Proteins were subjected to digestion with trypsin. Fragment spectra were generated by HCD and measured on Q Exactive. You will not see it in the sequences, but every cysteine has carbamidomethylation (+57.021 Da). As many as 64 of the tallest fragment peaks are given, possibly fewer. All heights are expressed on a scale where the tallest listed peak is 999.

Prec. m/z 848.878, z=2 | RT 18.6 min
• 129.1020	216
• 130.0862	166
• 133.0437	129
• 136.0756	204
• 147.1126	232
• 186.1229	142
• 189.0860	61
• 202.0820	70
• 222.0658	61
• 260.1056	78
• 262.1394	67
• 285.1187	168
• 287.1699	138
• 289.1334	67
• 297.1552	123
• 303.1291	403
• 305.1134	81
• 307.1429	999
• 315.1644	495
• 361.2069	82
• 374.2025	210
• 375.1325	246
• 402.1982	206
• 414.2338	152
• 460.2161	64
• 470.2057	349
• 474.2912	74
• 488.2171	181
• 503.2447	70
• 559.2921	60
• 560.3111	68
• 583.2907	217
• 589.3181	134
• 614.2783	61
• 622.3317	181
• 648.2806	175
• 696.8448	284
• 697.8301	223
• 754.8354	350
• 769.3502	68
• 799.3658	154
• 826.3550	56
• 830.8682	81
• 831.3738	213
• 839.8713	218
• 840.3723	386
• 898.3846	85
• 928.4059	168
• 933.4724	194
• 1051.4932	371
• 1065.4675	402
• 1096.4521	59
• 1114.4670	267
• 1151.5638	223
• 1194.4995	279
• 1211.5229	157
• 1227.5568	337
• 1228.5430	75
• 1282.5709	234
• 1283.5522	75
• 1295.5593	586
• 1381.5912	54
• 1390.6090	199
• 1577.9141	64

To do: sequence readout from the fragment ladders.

Charge 2+ and m/z 848.878 put the neutral mass of the precursor at 1695.741 Da.

Series: y; read from: C-terminus; start: water plus a proton (19.018):
y1 147.1126: +128.0948 = K
y2 307.1429: +160.0303 = C(+57.02)
y3 470.2057: +163.0628 = Y
y4 583.2907: +113.0850 = L/I
y6 799.3658: +216.0751 = maybe D + T, or E + S; order not shown
y7 928.4059: +129.0401 = E
y8 1065.4675: +137.0616 = H
y9 1194.4995: +129.0320 = E
y10 1295.5593: +101.0598 = T
Last y ion to MH+: 401.19 = a gap (residues unknown)

b-ion ladder, read starting at the N-terminus, from a single proton (1.007):
b2 189.0860: +188.0787 = maybe G + M, or S + T; order not shown
b3 303.1291: +114.0431 = N
b4 402.1982: +99.0691 = V
b5 503.2447: +101.0465 = T
b7 769.3502: +266.1055 = maybe E + H; order not shown
b8 898.3846: +129.0344 = E
b10 1114.4670: +216.0824 = maybe D + T, or E + S; order not shown
b11 1227.5568: +113.0898 = L/I
b12 1390.6090: +163.0522 = Y
MH+ less water exceeds the last b ion by 288.13, corresponding to maybe C(+57.02) + K; order not shown

Sequence with mass gaps: [188.0787]NVTEHE[216.0824]LYCK. Leu and Ile weigh the same, so both are written L.

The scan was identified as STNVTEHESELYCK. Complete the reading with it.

188.0787 = ST (calculated 188.080)
216.0824 = SE (calculated 216.075)
Total: 1695.741 Da calculated, 1695.741 Da from the precursor.

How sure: 99%
Marked peaks: y1-H2O = 129.1020; y1-NH3 = 130.0862; C(cam) immonium = 133.0437; Y immonium = 136.0756; y1 = 147.1126; b2 = 189.0860; b3-H2O = 285.1187; y2-H2O = 289.1334; TNV-H2O internal = 297.1552; b3 = 303.1291; y2 = 307.1429; TNV internal = 315.1644; a4 = 374.2025; b4 = 402.1982; y3 = 470.2057; b5 = 503.2447; y4 = 583.2907; b11²⁺ = 614.2783; y10²⁺ = 648.2806; y12²⁺ = 754.8354; b7 = 769.3502; y6 = 799.3658; prec-H2O²⁺ = 839.8713; prec-NH3²⁺ = 840.3723; b8 = 898.3846; y7 = 928.4059; y8 = 1065.4675; b10-H2O = 1096.4521; b10 = 1114.4670; y9 = 1194.4995; b11 = 1227.5568; y10 = 1295.5593; b12 = 1390.6090